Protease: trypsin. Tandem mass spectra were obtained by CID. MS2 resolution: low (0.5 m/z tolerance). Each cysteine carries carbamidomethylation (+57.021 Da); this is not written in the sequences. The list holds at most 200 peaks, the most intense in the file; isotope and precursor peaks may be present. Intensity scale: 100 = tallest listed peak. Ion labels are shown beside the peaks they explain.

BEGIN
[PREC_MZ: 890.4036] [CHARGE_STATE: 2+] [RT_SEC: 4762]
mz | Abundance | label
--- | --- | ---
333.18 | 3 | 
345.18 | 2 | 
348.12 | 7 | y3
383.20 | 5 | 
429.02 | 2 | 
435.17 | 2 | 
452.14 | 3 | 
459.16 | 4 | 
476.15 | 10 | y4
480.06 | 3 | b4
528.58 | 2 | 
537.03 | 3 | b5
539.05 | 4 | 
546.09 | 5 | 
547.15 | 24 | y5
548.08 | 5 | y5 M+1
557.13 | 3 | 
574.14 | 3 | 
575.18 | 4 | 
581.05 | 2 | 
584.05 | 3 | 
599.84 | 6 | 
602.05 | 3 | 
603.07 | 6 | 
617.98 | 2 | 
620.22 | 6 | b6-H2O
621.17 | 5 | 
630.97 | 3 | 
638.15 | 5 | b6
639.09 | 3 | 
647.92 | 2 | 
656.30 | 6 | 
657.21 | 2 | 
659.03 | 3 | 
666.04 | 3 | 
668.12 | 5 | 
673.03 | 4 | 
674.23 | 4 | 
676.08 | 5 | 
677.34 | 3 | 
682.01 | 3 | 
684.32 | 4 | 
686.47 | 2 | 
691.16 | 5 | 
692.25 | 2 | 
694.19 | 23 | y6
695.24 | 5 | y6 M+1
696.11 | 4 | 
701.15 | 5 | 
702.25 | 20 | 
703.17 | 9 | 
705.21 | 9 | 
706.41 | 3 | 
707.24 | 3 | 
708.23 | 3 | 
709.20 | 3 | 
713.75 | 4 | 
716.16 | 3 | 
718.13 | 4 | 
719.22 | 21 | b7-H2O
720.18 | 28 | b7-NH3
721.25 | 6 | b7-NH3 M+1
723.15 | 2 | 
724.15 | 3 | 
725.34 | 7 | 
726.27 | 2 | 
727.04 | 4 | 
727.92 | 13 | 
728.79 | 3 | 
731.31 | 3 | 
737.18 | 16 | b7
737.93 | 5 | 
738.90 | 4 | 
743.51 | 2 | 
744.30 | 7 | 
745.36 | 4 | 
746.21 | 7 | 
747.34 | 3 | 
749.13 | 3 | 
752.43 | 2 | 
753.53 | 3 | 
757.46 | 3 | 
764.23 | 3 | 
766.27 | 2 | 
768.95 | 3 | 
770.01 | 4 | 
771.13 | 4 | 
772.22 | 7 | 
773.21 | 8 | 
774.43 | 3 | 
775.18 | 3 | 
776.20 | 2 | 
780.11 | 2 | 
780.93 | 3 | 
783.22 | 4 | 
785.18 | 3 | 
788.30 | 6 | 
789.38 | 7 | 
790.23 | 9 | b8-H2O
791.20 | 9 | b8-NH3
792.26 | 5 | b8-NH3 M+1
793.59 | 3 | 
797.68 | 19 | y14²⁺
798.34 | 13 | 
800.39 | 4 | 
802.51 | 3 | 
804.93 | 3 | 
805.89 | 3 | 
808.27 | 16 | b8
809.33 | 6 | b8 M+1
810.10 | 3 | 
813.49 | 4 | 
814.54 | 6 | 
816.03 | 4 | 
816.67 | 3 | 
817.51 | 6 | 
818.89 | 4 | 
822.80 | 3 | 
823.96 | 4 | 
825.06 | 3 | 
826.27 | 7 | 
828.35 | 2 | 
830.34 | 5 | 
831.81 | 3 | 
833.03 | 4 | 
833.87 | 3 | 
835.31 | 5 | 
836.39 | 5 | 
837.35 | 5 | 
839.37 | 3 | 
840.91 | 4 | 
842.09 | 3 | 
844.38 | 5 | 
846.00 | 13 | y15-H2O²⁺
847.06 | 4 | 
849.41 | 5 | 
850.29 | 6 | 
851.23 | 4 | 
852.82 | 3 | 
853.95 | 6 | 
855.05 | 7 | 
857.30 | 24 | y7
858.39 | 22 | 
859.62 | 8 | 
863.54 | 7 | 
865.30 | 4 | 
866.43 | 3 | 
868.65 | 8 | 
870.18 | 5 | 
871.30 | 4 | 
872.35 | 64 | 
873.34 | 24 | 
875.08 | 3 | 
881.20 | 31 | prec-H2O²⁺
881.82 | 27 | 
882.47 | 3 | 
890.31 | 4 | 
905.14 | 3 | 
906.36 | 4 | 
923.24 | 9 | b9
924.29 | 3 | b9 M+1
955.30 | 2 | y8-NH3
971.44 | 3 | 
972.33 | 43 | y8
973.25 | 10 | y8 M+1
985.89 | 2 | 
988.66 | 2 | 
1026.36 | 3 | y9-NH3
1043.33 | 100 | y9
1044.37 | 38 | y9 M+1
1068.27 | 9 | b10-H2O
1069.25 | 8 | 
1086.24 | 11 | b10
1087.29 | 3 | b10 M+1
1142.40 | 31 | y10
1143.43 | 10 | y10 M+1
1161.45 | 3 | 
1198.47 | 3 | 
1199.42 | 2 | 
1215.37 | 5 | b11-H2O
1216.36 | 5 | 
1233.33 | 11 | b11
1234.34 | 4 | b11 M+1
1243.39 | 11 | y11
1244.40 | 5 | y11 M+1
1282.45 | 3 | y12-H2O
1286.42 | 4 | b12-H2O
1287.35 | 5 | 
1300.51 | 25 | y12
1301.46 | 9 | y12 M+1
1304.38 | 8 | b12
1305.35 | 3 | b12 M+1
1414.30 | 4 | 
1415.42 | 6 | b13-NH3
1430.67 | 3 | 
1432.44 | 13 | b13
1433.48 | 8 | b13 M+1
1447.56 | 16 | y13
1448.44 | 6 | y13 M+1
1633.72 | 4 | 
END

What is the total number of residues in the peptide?
Residue count: 16.

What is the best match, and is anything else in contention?
ANM[Oxidation]FGTVADYFAQSNK (confidence 99%)

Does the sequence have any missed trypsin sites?
Missed cleavages: none.

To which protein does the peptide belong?
5-keto-4-deoxy-D-glucarate aldolase (garL, Q8XAE3), residues 129 to 144.

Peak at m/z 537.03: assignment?
m/z 537.03: b5, the first 5 residues (ANMFG), charge 1+.

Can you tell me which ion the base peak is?
The peak at m/z 1043.33 comes from y9, that is, the last 9 residues (ADYFAQSNK), charge 1+.